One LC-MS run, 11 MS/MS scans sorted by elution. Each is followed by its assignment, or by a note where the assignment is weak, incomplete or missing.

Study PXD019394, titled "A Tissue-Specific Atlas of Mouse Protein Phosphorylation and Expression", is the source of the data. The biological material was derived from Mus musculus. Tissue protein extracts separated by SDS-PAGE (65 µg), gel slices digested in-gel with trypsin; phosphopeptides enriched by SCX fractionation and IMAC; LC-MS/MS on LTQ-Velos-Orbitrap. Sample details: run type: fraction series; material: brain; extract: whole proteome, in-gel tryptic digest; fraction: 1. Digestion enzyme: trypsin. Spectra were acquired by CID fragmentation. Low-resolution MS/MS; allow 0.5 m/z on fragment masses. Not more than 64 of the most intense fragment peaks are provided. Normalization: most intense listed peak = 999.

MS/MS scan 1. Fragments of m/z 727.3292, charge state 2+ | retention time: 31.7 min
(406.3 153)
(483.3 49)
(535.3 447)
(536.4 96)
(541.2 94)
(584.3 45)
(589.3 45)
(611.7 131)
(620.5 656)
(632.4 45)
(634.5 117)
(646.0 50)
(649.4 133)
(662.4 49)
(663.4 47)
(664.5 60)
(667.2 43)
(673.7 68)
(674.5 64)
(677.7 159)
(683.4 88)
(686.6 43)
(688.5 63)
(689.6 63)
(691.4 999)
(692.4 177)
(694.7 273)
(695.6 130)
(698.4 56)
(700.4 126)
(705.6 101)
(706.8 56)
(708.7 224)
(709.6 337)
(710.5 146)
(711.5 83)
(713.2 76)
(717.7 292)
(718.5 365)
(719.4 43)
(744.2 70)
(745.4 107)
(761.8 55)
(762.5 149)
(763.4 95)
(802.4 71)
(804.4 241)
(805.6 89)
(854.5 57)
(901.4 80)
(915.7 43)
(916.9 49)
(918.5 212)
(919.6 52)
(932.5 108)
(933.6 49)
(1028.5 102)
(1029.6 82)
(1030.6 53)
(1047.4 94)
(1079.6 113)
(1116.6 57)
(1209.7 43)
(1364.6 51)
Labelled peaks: 406.3 = y4, 535.3 = y5, 634.5 = y6, 691.4 = y7, 804.4 = y8, 932.5 = y9, 1079.6 = y10, 620.5 = y11++, 677.7 = y12++, 649.4 = b5, 762.5 = b6, 918.5 = b8, 1047.4 = b9, 632.4 = b5-NH3, 745.4 = b6-NH3, 802.4 = b7-NH3, 901.4 = b8-NH3, 1116.6 = b10-H2O, 717.7 = prec-H2O++, 536.4 = y5 13C, 692.4 = y7 13C, 763.4 = b6 13C, 805.6 = y8 13C, 919.6 = b8 13C, 933.6 = y9 13C
Peptide matches: {"VNC[Carbamidomethyl]M[Oxidation]QLGVESSGR as its M+1 isotope": 0.99}
Protein match: Vacuolar protein sorting 13D (Vps13d, B1ART2)
Precursor neutral mass: 1452.644 Da (M+1 peak)

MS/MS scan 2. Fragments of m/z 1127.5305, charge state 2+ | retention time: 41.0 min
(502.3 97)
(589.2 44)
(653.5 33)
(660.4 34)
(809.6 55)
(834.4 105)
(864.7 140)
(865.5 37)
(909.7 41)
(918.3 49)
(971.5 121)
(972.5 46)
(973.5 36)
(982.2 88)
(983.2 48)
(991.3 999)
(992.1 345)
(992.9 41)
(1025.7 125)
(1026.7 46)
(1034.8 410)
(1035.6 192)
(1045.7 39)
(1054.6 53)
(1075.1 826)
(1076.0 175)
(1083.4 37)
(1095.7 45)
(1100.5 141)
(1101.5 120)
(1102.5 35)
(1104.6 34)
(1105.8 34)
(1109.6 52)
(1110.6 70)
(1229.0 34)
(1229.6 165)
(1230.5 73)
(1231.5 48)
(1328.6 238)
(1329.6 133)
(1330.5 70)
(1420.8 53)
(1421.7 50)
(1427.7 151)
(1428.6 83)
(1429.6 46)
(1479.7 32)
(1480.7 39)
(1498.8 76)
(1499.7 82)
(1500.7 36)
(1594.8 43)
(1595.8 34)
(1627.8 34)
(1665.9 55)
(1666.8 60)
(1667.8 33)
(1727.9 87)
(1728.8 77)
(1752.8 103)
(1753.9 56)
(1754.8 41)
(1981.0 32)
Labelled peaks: 502.3 = y4, 589.2 = y5, 660.4 = y6, 834.4 = y7, 971.5 = y8, 1100.5 = y9, 1229.6 = y10, 1328.6 = y11, 1427.7 = y12, 1498.8 = y13, 1727.9 = y15, 864.7 = y15++, 1981.0 = y18, 991.3 = y18++, 1034.8 = y19++, 1420.8 = b14, 1594.8 = b15, 1665.9 = b16, 1752.8 = b17, 1083.4 = y9-NH3, 1480.7 = y13-H2O, 982.2 = y18-H2O++, 1075.1 = y20-H2O++, 809.6 = b9-H2O, 1025.7 = b11 or y19-H2O++, 972.5 = y8 13C, 1101.5 = y9 13C, 1230.5 = y10 13C, 1329.6 = y11 13C, 1421.7 = b14 13C, 1428.6 = y12 13C, 1499.7 = y13 13C, 1595.8 = b15 13C, 1666.8 = b16 13C, 1728.8 = y15 13C, 1753.9 = b17 13C
Peptide matches: {"SVSPGVTQAVVEEHC[Propionamide]ASPEEK": 0.90}
Protein match: Microtubule-associated protein 1B (Map1b, P14873)
Precursor neutral mass: 2253.046 Da

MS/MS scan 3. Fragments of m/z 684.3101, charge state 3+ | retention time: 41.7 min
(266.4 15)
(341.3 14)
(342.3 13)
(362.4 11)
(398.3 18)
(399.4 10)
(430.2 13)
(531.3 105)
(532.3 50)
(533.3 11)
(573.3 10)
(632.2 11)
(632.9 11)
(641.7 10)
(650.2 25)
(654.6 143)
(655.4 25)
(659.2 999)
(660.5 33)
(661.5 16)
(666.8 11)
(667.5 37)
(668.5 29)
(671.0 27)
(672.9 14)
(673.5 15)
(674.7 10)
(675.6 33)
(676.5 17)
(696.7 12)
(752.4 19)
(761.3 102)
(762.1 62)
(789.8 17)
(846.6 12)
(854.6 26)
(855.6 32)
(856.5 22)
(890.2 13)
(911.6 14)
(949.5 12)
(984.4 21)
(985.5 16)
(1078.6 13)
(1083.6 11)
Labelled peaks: 531.3 = y5, 660.5 = y6, 855.6 = y15++, 761.3 = b13++, 661.5 = y6 13C
Peptide matches: {"VLETENN[Deamidated]FEEGQEPSATR": 0.15, "VLETENNFEEGQ[Deamidated]EPSATR": 0.10, "VLETEN[Deamidated]NFEEGQEPSATR": 0.10, "anything else": 0.65}
Precursor neutral mass: 2049.908 Da

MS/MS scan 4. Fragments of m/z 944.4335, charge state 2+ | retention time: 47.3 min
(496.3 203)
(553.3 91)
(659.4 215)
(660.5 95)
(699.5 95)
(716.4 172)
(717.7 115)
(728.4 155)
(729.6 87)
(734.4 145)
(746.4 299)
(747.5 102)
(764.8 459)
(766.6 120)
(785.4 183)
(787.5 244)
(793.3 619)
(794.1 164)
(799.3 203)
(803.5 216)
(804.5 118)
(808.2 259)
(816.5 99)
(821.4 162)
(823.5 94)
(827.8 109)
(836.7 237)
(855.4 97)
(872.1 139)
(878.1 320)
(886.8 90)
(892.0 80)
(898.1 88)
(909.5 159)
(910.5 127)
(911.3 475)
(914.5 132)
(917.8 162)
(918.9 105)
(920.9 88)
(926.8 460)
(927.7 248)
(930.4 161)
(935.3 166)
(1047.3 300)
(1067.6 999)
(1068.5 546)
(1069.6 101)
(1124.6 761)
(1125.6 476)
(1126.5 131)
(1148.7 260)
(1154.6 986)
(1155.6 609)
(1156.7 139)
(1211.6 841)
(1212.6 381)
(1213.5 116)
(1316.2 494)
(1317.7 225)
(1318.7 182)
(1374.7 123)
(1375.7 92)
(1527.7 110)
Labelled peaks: -
Peptide matches: unidentified
Precursor neutral mass: 1886.852 Da

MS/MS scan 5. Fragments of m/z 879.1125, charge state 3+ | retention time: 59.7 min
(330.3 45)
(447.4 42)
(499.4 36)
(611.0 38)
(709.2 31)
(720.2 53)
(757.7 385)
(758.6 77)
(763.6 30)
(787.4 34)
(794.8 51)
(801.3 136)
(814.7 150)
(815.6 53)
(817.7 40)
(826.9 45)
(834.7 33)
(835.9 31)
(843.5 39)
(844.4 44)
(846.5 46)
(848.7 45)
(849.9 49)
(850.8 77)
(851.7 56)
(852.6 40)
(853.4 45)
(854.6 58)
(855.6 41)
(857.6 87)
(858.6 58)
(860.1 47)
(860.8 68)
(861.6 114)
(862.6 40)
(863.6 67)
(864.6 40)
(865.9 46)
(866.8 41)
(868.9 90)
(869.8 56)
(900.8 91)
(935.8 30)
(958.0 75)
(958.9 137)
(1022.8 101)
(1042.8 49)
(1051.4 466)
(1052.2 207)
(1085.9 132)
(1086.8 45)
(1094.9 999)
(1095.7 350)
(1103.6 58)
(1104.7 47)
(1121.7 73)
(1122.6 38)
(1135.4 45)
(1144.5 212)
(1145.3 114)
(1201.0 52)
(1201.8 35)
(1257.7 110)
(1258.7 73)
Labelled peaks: 757.7 = y13++, 814.7 = y14++, 900.8 = y16++, 958.9 = y17++, 1022.8 = y18++, 1051.4 = y19++, 1094.9 = y20++, 1144.5 = y21++, 801.3 = y22+++, 447.4 = b4, 720.2 = b7, 846.5 = y7-H2O, 1085.9 = y20-H2O++
Peptide matches: {"FSLVSGEDTAN[Deamidated]PPVIDKM[Oxidation]EVQLTK": 0.55, "FSLVSGEDTANPPVIDKM[Oxidation]EVQ[Deamidated]LTK": 0.25, "FSLVSGEDTANPPVIDKM[Oxidation]EVQLTK as its M+1 isotope": 0.10}
Protein match: Intermembrane lipid transfer protein VPS13C (Vps13c, Q8BX70)
Precursor neutral mass: 2634.316 Da

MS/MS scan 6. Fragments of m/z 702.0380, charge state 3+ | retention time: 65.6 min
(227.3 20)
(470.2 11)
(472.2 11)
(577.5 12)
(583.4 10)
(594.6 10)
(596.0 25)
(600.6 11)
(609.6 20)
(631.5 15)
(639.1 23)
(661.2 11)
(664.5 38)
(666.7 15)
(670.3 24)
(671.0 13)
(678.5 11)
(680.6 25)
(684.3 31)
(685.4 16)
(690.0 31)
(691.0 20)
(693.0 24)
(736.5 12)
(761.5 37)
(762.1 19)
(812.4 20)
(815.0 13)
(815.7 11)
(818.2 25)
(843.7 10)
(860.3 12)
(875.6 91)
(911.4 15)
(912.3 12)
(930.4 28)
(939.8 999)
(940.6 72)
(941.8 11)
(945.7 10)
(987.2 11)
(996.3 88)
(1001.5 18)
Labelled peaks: 596.0 = y10++, 761.5 = y13++, 818.2 = y14++, 875.6 = y15++, 939.8 = y17++, 996.3 = y18++, 664.5 = y18+++
Peptide matches: {"ILGADLIFAC[Propionamide]GETEKPEVK": 0.70, "anything else": 0.30}
Precursor neutral mass: 2103.092 Da

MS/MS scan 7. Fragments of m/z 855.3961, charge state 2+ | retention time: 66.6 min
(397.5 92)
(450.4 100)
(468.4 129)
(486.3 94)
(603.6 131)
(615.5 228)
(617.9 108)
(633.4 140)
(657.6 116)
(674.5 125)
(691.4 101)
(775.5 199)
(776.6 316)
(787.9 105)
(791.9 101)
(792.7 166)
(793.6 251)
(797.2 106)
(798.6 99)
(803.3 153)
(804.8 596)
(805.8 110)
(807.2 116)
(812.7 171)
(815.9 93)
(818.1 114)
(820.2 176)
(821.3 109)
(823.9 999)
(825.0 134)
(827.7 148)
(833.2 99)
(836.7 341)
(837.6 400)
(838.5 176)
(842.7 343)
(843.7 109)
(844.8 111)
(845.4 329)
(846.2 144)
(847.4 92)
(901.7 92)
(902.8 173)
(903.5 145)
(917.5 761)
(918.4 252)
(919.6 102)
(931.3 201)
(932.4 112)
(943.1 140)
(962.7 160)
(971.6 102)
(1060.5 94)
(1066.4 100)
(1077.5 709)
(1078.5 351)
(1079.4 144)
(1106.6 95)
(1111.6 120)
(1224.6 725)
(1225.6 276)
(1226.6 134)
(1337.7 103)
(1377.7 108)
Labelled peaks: 691.4 = y5, 917.5 = y7, 1077.5 = y8, 1224.6 = y9, 1337.7 = y10, 776.6 = y12++, 486.3 = b5, 633.4 = b6, 793.6 = b7, 1377.7 = b12, 468.4 = b5-H2O, 615.5 = b6-H2O, 775.5 = b7-H2O, 820.2 = y13++ or y6, 918.4 = y7 13C, 1078.5 = y8 13C, 1225.6 = y9 13C
Peptide matches: {"ASLTLFC[Carbamidomethyl]PEE[Carbamidomethyl]GDWK": 0.35, "ASLTLFC[Carbamidomethyl]PEEGD[Carbamidomethyl]WK": 0.35, "anything else": 0.30}
Precursor neutral mass: 1708.778 Da

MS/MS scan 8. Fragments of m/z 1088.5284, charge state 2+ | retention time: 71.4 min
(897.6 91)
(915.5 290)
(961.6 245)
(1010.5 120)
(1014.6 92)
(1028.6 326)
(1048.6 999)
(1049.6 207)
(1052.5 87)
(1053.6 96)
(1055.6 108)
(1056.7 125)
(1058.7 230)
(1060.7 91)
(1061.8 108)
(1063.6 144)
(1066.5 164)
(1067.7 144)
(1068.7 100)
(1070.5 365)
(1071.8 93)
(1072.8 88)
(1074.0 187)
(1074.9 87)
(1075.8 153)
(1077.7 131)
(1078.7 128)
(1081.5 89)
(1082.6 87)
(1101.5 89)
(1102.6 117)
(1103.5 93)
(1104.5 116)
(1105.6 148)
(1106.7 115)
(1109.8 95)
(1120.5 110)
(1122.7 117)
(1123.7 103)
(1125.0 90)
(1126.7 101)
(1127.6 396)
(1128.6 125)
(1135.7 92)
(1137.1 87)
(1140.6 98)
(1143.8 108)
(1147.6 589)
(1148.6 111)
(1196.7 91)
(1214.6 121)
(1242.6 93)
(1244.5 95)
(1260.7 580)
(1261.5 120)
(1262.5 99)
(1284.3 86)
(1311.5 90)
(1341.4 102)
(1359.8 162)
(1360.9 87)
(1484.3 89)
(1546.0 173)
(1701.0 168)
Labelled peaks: 961.6 = y8, 1048.6 = y9, 1147.6 = y10, 1260.7 = y11, 1359.8 = y12, 1546.0 = y13, 915.5 = b7, 1028.6 = b8, 1127.6 = b9, 1214.6 = b10, 1701.0 = b14, 897.6 = b7-H2O, 1010.5 = b8-H2O, 1196.7 = b10-H2O, 1049.6 = y9 13C, 1128.6 = b9 13C, 1148.6 = y10 13C, 1261.5 = y11 13C, 1360.9 = y12 13C
Peptide matches: {"ELEEEWVIVSDEEIQEAK as its M+1 isotope": 0.90}
Protein match: Ankyrin-2 (Ank2, Q8C8R3)
Precursor neutral mass: 2175.042 Da (M+1 peak)

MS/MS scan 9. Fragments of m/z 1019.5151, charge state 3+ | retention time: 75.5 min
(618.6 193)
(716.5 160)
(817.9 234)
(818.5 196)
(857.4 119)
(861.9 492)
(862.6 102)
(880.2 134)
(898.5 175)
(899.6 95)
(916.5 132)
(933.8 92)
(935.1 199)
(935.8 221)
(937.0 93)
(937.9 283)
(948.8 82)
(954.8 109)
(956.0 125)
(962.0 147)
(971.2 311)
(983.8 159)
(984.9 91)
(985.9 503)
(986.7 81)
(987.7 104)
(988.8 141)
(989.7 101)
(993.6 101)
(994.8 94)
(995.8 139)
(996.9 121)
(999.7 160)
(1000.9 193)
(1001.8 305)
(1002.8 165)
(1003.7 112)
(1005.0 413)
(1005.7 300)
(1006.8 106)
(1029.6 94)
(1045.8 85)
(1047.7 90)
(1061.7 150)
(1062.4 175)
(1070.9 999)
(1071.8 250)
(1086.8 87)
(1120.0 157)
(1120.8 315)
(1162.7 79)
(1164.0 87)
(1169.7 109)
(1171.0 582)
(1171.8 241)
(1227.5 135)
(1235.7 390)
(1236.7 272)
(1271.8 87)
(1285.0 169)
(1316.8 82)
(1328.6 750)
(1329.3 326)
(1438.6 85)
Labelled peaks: 1235.7 = y12, 818.5 = y16++, 935.8 = y18++, 985.9 = y19++, 1070.9 = y21++, 1120.8 = y22++, 1171.0 = y23++, 857.4 = y25+++, 1328.6 = y26++, 716.5 = b7, 916.5 = b9, 1029.6 = b10, 995.8 = b20++, 861.9 = b17++ or y17++, 1316.8 = y13-H2O or b13-H2O, 1236.7 = y12 13C
Peptide matches: {"DDGISDITVLGTFSGN[Deamidated]EVPAQLASSGHIVR": 0.50, "DDGISDITVLGTFSGNEVPAQLASSGHIVR as its M+1 isotope": 0.35, "DDGISDITVLGTFSGNEVPAQ[Deamidated]LASSGHIVR": 0.05}
Protein match: CUB and sushi domain-containing protein 1 (Csmd1, Q923L3)
Precursor neutral mass: 3055.523 Da

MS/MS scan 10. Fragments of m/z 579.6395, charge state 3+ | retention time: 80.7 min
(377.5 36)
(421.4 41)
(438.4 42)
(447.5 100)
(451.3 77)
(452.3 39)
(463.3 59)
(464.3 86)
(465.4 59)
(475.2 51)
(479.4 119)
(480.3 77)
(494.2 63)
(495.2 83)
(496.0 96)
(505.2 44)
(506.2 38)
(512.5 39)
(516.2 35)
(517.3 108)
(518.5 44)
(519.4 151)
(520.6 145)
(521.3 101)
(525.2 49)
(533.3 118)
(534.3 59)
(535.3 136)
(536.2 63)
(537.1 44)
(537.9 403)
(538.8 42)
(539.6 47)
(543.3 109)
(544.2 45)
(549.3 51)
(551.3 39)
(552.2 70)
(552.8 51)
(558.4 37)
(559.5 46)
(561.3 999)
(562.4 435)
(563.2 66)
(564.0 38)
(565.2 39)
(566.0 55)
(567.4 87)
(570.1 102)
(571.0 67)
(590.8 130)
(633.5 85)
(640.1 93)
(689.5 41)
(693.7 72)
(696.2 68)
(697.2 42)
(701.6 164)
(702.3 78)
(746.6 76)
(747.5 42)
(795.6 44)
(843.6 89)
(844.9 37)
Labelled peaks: 519.4 = y4, 633.5 = y5, 746.6 = y6, 447.5 = y7++, 521.3 = y8++, 843.6 = b8, 496.0 = b9++, 561.3 = y9-H2O++, 464.3 = b5-H2O, 747.5 = y6 13C
Peptide matches: {"TPVPSDVFFINSVWK as its M+1 isotope": 0.30, "anything else": 0.70}
Precursor neutral mass: 1735.897 Da (M+1 peak)

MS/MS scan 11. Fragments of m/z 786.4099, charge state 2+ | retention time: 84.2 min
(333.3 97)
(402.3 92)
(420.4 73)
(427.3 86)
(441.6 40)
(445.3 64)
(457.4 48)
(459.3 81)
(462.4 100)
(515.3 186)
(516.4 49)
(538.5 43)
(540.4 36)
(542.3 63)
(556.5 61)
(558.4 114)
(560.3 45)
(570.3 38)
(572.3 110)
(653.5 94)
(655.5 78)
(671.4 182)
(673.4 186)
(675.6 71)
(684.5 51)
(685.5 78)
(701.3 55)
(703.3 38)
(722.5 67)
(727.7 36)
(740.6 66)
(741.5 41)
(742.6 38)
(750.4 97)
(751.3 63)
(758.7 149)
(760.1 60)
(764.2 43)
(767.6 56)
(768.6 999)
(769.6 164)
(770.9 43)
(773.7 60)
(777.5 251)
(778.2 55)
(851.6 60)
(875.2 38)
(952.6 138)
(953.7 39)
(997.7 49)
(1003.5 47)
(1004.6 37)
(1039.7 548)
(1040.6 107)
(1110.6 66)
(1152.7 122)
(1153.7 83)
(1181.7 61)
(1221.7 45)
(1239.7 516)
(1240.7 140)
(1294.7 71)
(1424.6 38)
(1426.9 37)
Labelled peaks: 462.4 = y4, 722.5 = y6, 851.6 = y7, 952.6 = y8, 1039.7 = y9, 1152.7 = y10, 1239.7 = y11, 684.5 = y12++, 333.3 = b2, 420.4 = b3, 997.7 = b8, 1110.6 = b9, 1181.7 = b10, 1294.7 = b11, 445.3 = y4-NH3, 558.4 = y5-NH3, 1221.7 = y11-H2O, 402.3 = b3-H2O, 515.3 = b4-H2O, 777.5 = prec-H2O++, 953.7 = y8 13C, 1040.6 = y9 13C, 1153.7 = y10 13C, 1240.7 = y11 13C
Peptide matches: {"[Carbamidomethyl]-FQSISTEFLALMK": 0.65, "anything else": 0.35}
Precursor neutral mass: 1570.805 Da